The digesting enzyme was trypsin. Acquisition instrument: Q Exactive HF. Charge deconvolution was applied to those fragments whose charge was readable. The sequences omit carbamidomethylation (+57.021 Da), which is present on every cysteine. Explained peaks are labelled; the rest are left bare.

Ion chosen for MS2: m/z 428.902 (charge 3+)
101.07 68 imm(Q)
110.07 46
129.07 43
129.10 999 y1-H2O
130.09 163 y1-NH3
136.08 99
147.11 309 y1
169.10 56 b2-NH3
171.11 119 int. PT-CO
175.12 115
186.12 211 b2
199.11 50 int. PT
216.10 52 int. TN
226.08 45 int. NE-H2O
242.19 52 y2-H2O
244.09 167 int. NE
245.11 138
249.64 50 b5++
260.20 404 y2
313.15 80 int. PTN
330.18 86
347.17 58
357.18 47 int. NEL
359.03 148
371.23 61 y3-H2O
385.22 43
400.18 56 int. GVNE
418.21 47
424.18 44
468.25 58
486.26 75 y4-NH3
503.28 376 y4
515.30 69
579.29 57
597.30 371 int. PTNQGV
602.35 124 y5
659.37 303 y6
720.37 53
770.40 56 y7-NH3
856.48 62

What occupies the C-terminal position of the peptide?
K, lysine.

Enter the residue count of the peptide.
Its length is 12 residues.

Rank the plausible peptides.
GKPTNQGVNELK
Confidence: 99%

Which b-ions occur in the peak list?
b2 and b5.